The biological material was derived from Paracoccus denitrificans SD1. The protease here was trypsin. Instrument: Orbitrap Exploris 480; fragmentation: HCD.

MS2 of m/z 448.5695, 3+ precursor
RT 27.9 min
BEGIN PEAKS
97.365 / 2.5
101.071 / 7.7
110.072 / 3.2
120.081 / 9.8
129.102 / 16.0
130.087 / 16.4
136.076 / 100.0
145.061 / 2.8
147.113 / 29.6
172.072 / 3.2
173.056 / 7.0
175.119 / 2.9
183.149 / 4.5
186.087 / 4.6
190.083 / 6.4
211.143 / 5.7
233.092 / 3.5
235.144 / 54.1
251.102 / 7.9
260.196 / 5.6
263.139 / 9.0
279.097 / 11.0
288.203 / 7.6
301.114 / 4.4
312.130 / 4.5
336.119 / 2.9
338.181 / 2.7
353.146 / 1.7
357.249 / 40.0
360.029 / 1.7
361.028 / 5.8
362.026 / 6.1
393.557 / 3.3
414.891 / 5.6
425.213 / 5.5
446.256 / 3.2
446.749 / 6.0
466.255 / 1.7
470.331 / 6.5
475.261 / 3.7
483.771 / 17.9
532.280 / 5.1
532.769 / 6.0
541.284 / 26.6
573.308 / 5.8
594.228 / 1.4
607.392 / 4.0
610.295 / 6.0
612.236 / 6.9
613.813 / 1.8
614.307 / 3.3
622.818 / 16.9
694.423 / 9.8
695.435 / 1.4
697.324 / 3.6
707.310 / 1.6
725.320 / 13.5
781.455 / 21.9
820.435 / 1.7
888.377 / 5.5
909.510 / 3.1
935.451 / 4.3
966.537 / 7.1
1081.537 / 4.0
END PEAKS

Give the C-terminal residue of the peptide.
K = lysine.

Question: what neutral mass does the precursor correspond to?
The neutral mass is 1342.687 Da, from (m/z − 1.00728) × 3.

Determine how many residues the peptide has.
Residues: 12.

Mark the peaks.
147.113 -> y1+ | 260.196 -> y2+ | 357.249 -> y3+ | 470.331 -> y4+ | 607.392 -> y5+ | 694.423 -> y6+ | 781.455 -> y7+ | 909.510 -> y8+ | 966.537 -> y9+ | 483.771 -> y9++ | 541.284 -> y10++ | 622.818 -> y11++ | 263.139 -> b2+ | 129.102 -> y1-H2O+ | 130.087 -> y1-NH3+ | 446.256 -> y8-H2O++ | 446.749 -> y8-NH3++ | 475.261 -> y9-NH3++ | 532.280 -> y10-H2O++ | 532.769 -> y10-NH3++ | 613.813 -> y11-H2O++ | 614.307 -> y11-NH3++ | 235.144 -> a2+ | 145.061 -> internal-DG-CO | 173.056 -> internal-DG | 183.149 -> internal-LP-CO | 186.087 -> internal-GQ | 211.143 -> internal-LP | 251.102 -> internal-YD-CO | 279.097 -> internal-YD | 301.114 -> internal-DGQ | 312.130 -> internal-SSH | 336.119 -> internal-YDG | 338.181 -> internal-SHL | 425.213 -> internal-SSHL | 101.071 -> imm(Q) | 110.072 -> imm(H) | 136.076 -> imm(Y)

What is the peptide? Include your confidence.
VYDGQSSHLPIK
Probability correct: 99%

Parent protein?
Protein translocase subunit SecY (secY, A1B048), residues 257 to 268.

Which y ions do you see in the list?
y1, y2, y3, y4, y5, y6, y7, y8, y9, y10 and y11.